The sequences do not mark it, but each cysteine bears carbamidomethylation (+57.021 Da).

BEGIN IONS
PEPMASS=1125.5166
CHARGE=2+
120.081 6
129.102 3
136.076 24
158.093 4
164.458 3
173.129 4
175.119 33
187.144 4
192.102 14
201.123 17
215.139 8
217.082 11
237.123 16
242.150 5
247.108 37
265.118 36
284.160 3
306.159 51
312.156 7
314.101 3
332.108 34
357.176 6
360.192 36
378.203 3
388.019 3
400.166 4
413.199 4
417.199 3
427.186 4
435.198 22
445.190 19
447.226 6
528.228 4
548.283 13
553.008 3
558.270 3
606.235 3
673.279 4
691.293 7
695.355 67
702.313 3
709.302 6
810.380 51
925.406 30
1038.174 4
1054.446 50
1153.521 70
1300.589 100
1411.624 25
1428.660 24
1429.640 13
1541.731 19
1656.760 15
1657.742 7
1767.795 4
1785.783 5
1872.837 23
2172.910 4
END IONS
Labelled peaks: {"175.119": "y(1)", "306.159": "y(2)", "435.198": "y(3)", "548.283": "y(4)", "695.355": "y(5)", "810.380": "y(6)", "925.406": "y(7)", "1054.446": "y(8)", "1153.521": "y(9)", "1300.589": "y(10)", "1428.660": "y(11)", "1541.731": "y(12)", "1656.760": "y(13)", "1785.783": "y(14)", "1872.837": "y(15)", "265.118": "b(2)", "378.203": "b(3)", "709.302": "b(6)", "158.093": "y(1)-NH3", "1411.624": "y(11)-NH3", "1767.795": "y(14)-H2O", "247.108": "b(2)-H2O", "360.192": "b(3)-H2O", "447.226": "b(4)-H2O", "691.293": "b(6)-H2O", "237.123": "a(2)", "173.129": "internal-IS-CO", "187.144": "internal-TI-CO", "201.123": "internal-IS", "215.139": "internal-TI", "217.082": "internal-SE", "242.150": "internal-LQ", "314.101": "internal-SED-H2O", "332.108": "internal-SED", "357.176": "internal-DLQ", "445.190": "internal-ISED", "120.081": "F immonium", "136.076": "Y immonium"}
Ranking:
  YTISEDLQFVEDDFIEMR (confidence 85%)
  YTISEDIQFVEDDFIEMR (confidence 15%)
PTMs: none | Error: -0.5 ppm | Share of listed intensity explained: 90% | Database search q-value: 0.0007 | Residues whose order the peaks leave open: Y1-T2

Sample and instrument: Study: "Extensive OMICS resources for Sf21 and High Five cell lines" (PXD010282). Species listed for the study: Spodoptera frugiperda and Trichoplusia ni. Experimental condition: strain: Sf21; material: cells; extract: tryptic peptides, high pH reversed-phase prefractionated; method: MaxQuant Andromeda peak list, HCD FTMS. Digestion protease: trypsin. Note that fragments of known charge are reported as if singly charged.